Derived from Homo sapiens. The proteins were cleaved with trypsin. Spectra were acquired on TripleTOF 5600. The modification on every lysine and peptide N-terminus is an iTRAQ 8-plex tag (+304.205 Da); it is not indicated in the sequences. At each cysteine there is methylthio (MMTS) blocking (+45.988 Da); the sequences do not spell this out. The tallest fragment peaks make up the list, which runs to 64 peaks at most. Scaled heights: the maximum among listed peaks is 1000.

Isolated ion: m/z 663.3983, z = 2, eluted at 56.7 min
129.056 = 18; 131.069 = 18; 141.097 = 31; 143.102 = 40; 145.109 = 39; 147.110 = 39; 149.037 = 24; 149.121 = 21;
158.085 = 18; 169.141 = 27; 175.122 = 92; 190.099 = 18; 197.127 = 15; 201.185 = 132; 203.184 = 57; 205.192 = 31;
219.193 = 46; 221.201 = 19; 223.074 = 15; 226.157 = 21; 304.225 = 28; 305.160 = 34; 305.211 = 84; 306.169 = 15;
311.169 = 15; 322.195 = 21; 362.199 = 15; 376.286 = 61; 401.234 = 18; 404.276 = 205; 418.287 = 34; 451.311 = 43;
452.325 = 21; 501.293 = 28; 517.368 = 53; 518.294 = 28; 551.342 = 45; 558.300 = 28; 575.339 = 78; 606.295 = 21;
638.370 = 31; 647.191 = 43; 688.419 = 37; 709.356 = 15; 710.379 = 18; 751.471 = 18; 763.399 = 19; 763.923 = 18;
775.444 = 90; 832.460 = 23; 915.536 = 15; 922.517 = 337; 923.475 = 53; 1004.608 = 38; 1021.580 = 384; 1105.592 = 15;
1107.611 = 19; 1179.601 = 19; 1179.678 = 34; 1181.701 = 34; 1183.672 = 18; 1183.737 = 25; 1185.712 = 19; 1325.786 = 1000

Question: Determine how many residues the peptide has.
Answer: 9 residues.

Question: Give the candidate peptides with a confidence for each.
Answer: VFSIGPVFR
Confidence: 0.99

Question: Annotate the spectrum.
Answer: y1 = 175.122; y5 = 575.339; y6 = 688.419; y7 = 775.444; y8 = 922.517; b1 = 404.276; b2 = 551.342; b3 = 638.370; b4 = 751.471; b7 = 1004.608; y2-NH3 = 305.160; y5-NH3 = 558.300; a1 = 376.286; p = 1325.786; tag ion = 305.211

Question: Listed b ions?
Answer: b1, b2, b3, b4 and b7.

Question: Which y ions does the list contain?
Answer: y1, y5, y6, y7 and y8.

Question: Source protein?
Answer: Aspartate--tRNA ligase, cytoplasmic (DARS1, P14868), residues 265 to 273.